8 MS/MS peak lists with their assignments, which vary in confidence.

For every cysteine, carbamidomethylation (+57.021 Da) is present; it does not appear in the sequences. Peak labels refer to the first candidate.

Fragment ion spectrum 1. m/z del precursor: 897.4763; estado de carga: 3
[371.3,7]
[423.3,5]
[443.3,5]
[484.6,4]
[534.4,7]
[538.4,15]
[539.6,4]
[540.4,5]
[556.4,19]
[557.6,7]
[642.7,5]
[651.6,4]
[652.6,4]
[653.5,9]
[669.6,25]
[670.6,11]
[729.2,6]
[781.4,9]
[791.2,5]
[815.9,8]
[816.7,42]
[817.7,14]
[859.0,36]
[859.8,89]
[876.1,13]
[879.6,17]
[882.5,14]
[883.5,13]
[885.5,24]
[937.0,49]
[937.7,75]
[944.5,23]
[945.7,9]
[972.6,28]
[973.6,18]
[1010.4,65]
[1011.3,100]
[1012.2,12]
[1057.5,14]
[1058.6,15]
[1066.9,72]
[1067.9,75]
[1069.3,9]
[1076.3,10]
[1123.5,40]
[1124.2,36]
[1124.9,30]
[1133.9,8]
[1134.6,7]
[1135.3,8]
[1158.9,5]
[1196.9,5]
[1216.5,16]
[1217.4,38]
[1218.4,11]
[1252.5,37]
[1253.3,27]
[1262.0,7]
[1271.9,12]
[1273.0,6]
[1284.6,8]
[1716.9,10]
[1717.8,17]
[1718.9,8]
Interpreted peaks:
m/z 423.3: y3 +FEK
m/z 538.4: y4 +D
m/z 653.5: y5 +D
m/z 781.4: y6 +K
m/z 944.5: y7 +Y
m/z 1057.5: y8 +L
m/z 1284.6: y10 +NI
m/z 729.2: y12^2 +TA
m/z 1716.9: y14 +PY
m/z 859.0: y14^2
m/z 937.0: y16^2 +GV
m/z 1010.4: y17^2 +F
m/z 1066.9: y18^2 +I
m/z 1123.5: y19^2 +L
m/z 1252.5: y21^2 +AW
m/z 443.3: b4
m/z 556.4: b5 +L
m/z 669.6: b6 +I
m/z 972.6: b9 +FGV
m/z 1076.3: b19^2
m/z 1133.9: b20^2 +D
m/z 1271.9: b22^2 +FE
m/z 651.6: b6-H2O
m/z 652.6: b6-NH3
m/z 1124.9: b20-H2O^2
m/z 816.7: b7 or b15^2
m/z 539.6: y4 13C
m/z 670.6: b6 13C
m/z 945.7: y7 13C
m/z 973.6: b9 13C
First choice: GKAWLIFGVPYTANILYKDDFEK via the M+2 peak (99%)
Modifications: none | Order taken from the database: G1-K2, A3-W4, G8-V9, P10-Y11, T12-A13, N14-I15, F21-E22

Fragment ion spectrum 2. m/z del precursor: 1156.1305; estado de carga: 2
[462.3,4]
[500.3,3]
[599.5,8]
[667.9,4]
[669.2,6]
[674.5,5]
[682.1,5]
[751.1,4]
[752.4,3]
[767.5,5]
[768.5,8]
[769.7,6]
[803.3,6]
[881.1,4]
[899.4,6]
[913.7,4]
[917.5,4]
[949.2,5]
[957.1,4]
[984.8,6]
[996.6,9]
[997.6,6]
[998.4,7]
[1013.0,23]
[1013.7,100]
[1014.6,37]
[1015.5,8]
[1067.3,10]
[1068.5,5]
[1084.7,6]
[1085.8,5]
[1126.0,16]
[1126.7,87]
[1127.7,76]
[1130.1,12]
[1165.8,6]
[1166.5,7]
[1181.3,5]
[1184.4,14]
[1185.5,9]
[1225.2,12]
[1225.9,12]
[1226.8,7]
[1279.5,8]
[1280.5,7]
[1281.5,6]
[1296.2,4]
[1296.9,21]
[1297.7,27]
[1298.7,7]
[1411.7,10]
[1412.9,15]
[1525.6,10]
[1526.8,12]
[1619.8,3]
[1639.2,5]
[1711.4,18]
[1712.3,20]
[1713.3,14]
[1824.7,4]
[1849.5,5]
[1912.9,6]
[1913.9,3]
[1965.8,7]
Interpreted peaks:
m/z 462.3: y5
m/z 674.5: y7 +LV
m/z 803.3: y8 +E
m/z 1013.7: y10 +PL
m/z 1126.7: y11 +L
m/z 1225.9: y12 +V
m/z 1296.9: y13 +A
m/z 1411.7: y14 +D
m/z 599.5: b5
m/z 1184.4: b10
m/z 1297.7: b11 +L
m/z 767.5: b6-H2O
m/z 768.5: b6-NH3
m/z 1619.8: b14-NH3
m/z 996.6: b8-H2O or y10-NH3
m/z 1127.7: y11 13C
m/z 1185.5: b10 13C
m/z 1226.8: y12 13C
m/z 1298.7: b11 13C
First choice: WLVSLWNDAVLPLELVNGSGK via the M+1 peak (99%)
Modifications: none | Order taken from the database: W1-L5, W6-N7, P12-L13, L15-V16, N17-K21

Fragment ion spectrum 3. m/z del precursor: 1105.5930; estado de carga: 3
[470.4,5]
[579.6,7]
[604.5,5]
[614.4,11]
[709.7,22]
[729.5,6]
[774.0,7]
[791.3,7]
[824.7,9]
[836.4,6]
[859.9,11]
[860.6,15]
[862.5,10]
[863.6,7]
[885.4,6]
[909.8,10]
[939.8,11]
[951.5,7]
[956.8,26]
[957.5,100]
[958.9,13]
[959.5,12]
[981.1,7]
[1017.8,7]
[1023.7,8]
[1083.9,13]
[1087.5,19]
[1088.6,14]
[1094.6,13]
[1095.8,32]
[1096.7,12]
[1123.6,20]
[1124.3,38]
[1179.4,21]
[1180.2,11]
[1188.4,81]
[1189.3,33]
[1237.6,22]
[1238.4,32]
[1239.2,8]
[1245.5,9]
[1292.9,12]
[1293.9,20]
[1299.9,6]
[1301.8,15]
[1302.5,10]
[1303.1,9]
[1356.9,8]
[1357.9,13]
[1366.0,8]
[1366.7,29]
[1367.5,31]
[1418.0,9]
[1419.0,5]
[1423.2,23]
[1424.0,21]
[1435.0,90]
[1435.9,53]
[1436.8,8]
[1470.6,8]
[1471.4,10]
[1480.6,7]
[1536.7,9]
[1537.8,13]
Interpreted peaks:
m/z 614.4: y5
m/z 729.5: y6 +D
m/z 957.5: y8 +VE
m/z 604.5: y10^2 +HI
m/z 1418.0: y12 +PI
m/z 709.7: y12^2
m/z 774.0: y13^2 +E
m/z 859.9: y15^2 +AT
m/z 909.8: y16^2 +V
m/z 958.9: y17^2 +V
m/z 1123.6: y21^2
m/z 1188.4: y22^2 +E
m/z 1237.6: y23^2 +V
m/z 1301.8: y24^2 +Q
m/z 1366.7: y25^2 +E
m/z 1423.2: y26^2 +L
m/z 1536.7: y28^2 +DL
m/z 824.7: y14^2 or b16-H2O^2
m/z 1179.4: b22^2 or y22-H2O^2
m/z 1292.9: y24-H2O^2 or b24^2
m/z 1419.0: y12 13C
First choice: LQDLLEQVEGGSQVVATEPIHIVEDITKPR via the M+1 peak (95%)
Modifications: none | Order taken from the database: L1-Q2, D3-L4, G10-Q13, A16-T17, P19-I20, H21-I22, V23-E24, I26-R30

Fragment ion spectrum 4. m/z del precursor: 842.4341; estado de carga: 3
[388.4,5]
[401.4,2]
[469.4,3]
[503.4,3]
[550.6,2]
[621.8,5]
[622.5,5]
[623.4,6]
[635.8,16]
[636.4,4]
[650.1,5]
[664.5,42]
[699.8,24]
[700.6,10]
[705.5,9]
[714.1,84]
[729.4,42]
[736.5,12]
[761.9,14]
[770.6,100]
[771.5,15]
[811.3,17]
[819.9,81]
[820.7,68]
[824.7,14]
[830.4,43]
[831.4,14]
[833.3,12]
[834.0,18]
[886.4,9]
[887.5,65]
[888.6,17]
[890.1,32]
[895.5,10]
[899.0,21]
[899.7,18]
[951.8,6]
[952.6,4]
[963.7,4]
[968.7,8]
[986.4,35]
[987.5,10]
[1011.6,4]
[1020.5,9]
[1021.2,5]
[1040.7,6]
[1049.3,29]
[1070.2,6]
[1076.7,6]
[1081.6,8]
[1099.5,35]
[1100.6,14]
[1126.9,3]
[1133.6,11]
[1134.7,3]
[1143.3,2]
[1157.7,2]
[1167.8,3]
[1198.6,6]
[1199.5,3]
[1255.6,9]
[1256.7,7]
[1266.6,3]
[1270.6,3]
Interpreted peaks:
m/z 388.4: y3 +NVR
m/z 503.4: y4 +D
m/z 729.4: y6 +PE
m/z 830.4: y7 +T
m/z 887.5: y8 +G
m/z 986.4: y9 +V
m/z 1099.5: y10 +L
m/z 1198.6: y11 +V
m/z 1255.6: y12 +G
m/z 895.5: y17^2
m/z 1020.5: y19^2 +HI
m/z 1049.3: y20^2 +G
m/z 699.8: y20^3
m/z 623.4: b6
m/z 736.5: b7 +I
m/z 1076.7: b10 +LNL
m/z 1133.6: b11 +G
m/z 1270.6: b12 +H
m/z 635.8: b12^2
m/z 664.5: b13^2 +G
m/z 714.1: b14^2 +V
m/z 770.6: b15^2 +L
m/z 819.9: b16^2 +V
m/z 899.0: b18^2 +GT
m/z 1081.6: y10-H2O
m/z 890.1: b18-H2O^2
m/z 831.4: y7 13C
m/z 888.6: y8 13C
m/z 987.5: y9 13C
m/z 1100.6: y10 13C
m/z 1134.7: b11 13C
m/z 1199.5: y11 13C
m/z 1256.7: y12 13C
First choice: AGNWGHILNLGHGVLVGTPEDNVR (99%)
Modifications: none | Order taken from the database: A1-W4, L8-L10, P19-E20, N22-R24

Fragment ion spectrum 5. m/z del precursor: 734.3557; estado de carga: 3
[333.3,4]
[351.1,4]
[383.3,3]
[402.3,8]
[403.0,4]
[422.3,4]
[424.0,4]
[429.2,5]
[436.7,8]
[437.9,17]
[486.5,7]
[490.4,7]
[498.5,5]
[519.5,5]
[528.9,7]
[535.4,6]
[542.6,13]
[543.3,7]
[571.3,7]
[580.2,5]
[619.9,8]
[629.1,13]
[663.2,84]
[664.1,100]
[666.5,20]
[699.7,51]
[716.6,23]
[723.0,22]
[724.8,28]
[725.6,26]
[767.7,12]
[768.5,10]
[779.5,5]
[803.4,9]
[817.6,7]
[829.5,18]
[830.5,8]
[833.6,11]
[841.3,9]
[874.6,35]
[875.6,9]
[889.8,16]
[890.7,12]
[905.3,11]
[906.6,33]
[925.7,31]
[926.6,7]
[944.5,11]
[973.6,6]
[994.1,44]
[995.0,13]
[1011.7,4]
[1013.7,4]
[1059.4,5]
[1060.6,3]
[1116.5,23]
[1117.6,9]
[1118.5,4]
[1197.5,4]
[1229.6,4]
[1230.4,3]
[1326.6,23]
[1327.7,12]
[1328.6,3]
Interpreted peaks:
m/z 519.5: y4
m/z 829.5: y6 +YF
m/z 944.5: y7 +D
m/z 1059.4: y8 +D
m/z 1116.5: y9 +G
m/z 1229.6: y10 +L
m/z 1326.6: y11 +P
m/z 664.1: y11^2
m/z 699.7: y12^2 +A
m/z 833.6: y14^2 +MH
m/z 925.7: y16^2 +AI
m/z 994.1: y17^2 +H
m/z 663.2: y17^3
m/z 351.1: b3 +NVH
m/z 422.3: b4 +A
m/z 535.4: b5 +I
m/z 803.4: b7 +MH
m/z 402.3: b7^2
m/z 874.6: b8 +A
m/z 437.9: b8^2
m/z 486.5: b9^2 +P
m/z 571.3: b11^2 +LG
m/z 629.1: b12^2 +D
m/z 841.3: b15^2 +DYF
m/z 1013.7: b18^2 +NVM
m/z 619.9: b12-H2O^2
m/z 666.5: y5 or b6
m/z 767.7: y13^2 or b14^2
m/z 889.8: b16-H2O^2 or y15^2
m/z 830.5: y6 13C
m/z 875.6: b8 13C
m/z 1060.6: y8 13C
m/z 1117.6: y9 13C
m/z 1230.4: y10 13C
m/z 1327.7: y11 13C
First choice: NVHAIMHAPLGDDYFNVMR via the M+1 peak (99%)
Modifications: none | Order taken from the database: N1-V2, M6-H7, Y14-F15, N16-M18

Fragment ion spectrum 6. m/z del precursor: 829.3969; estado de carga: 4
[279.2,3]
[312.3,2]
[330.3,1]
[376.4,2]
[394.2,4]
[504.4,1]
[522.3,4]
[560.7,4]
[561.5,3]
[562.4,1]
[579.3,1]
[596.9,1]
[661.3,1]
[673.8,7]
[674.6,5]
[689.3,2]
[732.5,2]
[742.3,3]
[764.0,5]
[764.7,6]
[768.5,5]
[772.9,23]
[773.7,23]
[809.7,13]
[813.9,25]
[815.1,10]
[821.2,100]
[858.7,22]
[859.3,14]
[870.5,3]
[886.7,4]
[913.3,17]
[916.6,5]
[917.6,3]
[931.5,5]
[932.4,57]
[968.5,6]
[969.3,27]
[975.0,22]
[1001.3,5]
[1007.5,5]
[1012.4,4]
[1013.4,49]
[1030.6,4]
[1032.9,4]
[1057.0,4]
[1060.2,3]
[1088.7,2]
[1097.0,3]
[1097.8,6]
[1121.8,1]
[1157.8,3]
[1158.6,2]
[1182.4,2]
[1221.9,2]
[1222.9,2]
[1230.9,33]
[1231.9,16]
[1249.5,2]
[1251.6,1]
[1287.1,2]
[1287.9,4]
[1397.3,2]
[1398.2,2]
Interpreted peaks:
m/z 870.5: y6
m/z 1007.5: y7 +H
m/z 1249.5: y9 +EL
m/z 673.8: y10^2 +P
m/z 772.9: y12^2 +PT
m/z 1097.0: y17^2
m/z 1182.4: y19^2 +GI
m/z 1230.9: y20^2 +P
m/z 821.2: y20^3
m/z 858.7: y21^3 +I
m/z 279.2: b2 +M[Oxidation]M
m/z 394.2: b3 +D
m/z 522.3: b4 +Q
m/z 742.3: b6 +GY
First choice: M[Oxidation]MDQGYIPGIEFEKDPTPELHHWTLWK (50%) or MM[Oxidation]DQGYIPGIEFEKDPTPELHHWTLWK (45%)
The peaks do not settle the modification site.

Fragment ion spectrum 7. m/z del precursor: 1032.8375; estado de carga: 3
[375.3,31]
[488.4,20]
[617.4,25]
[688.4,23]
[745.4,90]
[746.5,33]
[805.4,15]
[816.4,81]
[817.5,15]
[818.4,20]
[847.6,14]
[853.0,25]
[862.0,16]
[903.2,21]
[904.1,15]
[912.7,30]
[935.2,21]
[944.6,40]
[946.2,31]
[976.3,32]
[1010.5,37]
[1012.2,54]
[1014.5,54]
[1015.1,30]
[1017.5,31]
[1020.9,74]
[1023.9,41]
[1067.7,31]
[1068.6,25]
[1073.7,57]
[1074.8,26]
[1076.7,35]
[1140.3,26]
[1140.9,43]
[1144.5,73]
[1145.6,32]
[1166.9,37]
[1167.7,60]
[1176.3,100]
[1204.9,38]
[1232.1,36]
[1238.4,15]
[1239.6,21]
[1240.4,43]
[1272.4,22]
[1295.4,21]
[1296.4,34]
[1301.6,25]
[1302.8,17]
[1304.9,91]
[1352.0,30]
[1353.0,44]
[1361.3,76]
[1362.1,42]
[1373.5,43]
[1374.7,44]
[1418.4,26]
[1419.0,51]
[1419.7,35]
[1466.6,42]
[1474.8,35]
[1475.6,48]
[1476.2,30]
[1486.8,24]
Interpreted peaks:
m/z 375.3: y3 +DIK
m/z 488.4: y4 +I
m/z 617.4: y5 +E
m/z 688.4: y6 +A
m/z 745.4: y7 +G
m/z 816.4: y8 +A
m/z 944.6: y9 +Q
m/z 1073.7: y10 +E
m/z 1144.5: y11 +A
m/z 1272.4: y12 +Q
m/z 1373.5: y13 +T
m/z 1486.8: y14 +L
m/z 1014.5: y20^2
m/z 1232.1: y24^2
m/z 1474.8: y28^2
m/z 818.4: b7
m/z 1238.4: b11
m/z 805.4: b15^2
m/z 862.0: b16^2 +L
m/z 912.7: b17^2 +T
m/z 976.3: b18^2 +Q
m/z 1012.2: b19^2 +A
m/z 1076.7: b20^2 +E
m/z 1140.9: b21^2 +Q
m/z 1176.3: b22^2 +A
m/z 1204.9: b23^2 +G
m/z 1240.4: b24^2 +A
m/z 1304.9: b25^2 +E
m/z 1361.3: b26^2 +I
m/z 1419.0: b27^2 +D
m/z 1475.6: b28^2 +I
m/z 853.0: b16-H2O^2
m/z 1295.4: b12 or b25-H2O^2
m/z 746.5: y7 13C
m/z 817.5: y8 13C
m/z 1074.8: y10 13C
m/z 1145.6: y11 13C
First choice: FHYADLASYGLGNEALTQAEQAGAEIDIK via the M+1 peak (99%)
Modifications: none | Order taken from the database: H2-D5, L6-A7, S8-Y9, G10-L11, G12-A15

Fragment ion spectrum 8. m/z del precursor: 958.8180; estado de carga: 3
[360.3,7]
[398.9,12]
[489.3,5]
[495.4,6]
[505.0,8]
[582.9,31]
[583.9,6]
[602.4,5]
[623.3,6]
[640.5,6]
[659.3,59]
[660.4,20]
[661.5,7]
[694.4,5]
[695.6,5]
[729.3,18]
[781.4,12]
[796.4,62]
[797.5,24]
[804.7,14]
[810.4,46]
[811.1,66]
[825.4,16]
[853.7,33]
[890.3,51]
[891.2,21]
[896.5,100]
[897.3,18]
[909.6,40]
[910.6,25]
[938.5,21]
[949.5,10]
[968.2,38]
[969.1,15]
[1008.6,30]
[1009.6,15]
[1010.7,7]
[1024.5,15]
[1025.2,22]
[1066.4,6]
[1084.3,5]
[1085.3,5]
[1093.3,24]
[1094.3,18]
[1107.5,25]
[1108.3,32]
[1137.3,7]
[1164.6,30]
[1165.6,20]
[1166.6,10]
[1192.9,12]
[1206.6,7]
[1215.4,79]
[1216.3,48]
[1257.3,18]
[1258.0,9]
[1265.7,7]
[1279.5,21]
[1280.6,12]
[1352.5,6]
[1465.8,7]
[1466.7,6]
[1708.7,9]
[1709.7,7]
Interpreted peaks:
m/z 360.3: y3 +QGR
m/z 489.3: y4 +E
m/z 602.4: y5 +L
m/z 659.3: y6 +G
m/z 796.4: y7 +H
m/z 398.9: y7^2
m/z 909.6: y8 +I
m/z 1008.6: y9 +V
m/z 505.0: y9^2
m/z 1164.6: y11 +GV
m/z 582.9: y11^2
m/z 640.5: y12^2 +D
m/z 968.2: y19^2
m/z 1024.5: y20^2 +I
m/z 1093.3: y21^2 +H
m/z 729.3: y21^3
m/z 1215.4: y23^2 +PF
m/z 810.4: y23^3
m/z 896.5: y26^3 +EGA
m/z 825.4: b8
m/z 938.5: b9 +I
m/z 1066.4: b11 +GA
m/z 1352.5: b14 +ATN
m/z 1465.8: b15 +I
m/z 1708.7: b17 +QD
m/z 1192.9: b24^2
m/z 1257.3: b25^2 +E
m/z 1084.3: y21-H2O^2
m/z 1107.5: b22^2 or y10
m/z 1279.5: y12 or y25^2
m/z 660.4: y6 13C
m/z 910.6: y8 13C
m/z 1009.6: y9 13C
m/z 1165.6: y11 13C
m/z 1466.7: b15 13C
m/z 1709.7: b17 13C
First choice: ADEGAPFHIGAATNIQDGVVIHGLEQGR via the M+2 peak (99%)
Modifications: none | Order taken from the database: A1-D2, E3-A5, P6-F7, G10-A11, A12-N14, G18-V19, Q26-R28

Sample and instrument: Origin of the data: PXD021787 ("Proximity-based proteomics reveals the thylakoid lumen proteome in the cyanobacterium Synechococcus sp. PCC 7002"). Species listed for the study: Synechococcus sp. and Picosynechococcus sp. PCC 7002. The proteins underwent trypsin digestion. Instrument = Q Exactive HF-X. Fragment masses are of low resolution, good to about 0.5 m/z.